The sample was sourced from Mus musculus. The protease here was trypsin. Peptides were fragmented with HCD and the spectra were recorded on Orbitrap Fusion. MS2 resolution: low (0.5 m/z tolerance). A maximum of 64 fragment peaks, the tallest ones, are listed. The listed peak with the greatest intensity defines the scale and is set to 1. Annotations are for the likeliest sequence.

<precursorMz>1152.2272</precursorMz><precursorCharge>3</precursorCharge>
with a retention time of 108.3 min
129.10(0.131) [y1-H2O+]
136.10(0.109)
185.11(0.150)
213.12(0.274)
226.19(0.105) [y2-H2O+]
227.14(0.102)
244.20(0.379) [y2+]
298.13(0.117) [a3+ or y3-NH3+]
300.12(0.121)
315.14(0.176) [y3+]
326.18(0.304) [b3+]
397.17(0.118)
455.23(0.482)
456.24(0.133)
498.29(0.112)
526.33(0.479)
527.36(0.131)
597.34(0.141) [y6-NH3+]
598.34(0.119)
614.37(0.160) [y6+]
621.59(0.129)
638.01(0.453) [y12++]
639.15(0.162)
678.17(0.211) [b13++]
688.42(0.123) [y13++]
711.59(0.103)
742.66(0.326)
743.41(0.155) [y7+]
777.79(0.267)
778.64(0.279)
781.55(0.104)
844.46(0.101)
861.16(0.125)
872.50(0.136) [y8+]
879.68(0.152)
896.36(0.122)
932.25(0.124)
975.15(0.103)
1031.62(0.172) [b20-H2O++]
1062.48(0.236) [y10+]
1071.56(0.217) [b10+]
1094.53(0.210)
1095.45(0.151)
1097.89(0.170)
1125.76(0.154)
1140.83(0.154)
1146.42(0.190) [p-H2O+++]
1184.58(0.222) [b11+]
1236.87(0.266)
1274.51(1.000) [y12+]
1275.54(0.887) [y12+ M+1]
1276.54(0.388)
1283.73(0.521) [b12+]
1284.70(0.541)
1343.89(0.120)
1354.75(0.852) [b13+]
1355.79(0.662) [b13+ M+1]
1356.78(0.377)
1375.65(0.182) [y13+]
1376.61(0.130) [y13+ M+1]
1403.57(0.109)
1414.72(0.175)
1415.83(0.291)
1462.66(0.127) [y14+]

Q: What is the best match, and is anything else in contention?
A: [-17.0265]-QITPPTAELHLVAPDLEALSTPDSCEENNAAPK 0.99

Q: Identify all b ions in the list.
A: b3, b10, b11, b12 and b13.